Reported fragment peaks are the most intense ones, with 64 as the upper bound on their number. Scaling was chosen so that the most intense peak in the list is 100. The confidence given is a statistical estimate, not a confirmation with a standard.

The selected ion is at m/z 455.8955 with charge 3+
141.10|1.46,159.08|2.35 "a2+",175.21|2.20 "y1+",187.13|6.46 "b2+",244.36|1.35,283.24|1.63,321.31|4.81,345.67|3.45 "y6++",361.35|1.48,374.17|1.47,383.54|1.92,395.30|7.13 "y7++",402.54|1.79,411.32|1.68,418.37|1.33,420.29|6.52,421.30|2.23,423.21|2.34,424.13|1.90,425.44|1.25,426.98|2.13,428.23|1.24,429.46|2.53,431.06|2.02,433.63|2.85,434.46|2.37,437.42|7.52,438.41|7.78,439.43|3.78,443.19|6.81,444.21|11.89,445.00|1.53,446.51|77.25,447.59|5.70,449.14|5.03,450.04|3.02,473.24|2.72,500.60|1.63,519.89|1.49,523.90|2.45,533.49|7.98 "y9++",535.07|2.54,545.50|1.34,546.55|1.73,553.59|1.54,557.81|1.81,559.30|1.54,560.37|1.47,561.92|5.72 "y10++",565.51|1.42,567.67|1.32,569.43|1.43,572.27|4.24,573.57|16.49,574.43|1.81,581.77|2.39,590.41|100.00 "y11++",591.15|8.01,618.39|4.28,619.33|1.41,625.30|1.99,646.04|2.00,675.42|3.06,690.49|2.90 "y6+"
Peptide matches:
1. GEGGYLVNSKGER (99%)
PTMs: none; Elemental formula: C57H92N18O21; Intensity explained: 36%; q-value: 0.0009; Observed mass: 1364.665 Da; Order not fixed by the main ion series: G1-E2, Y5-L6, N8-E12

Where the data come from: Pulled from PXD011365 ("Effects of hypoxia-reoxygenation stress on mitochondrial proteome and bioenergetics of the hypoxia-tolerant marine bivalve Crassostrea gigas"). Taxonomy: Magallana gigas. Recorded for this sample: material: gill mitochondria. Proteins were subjected to digestion with trypsin. The spectra were recorded with CID fragmentation. MS2 resolution: low (0.5 m/z tolerance).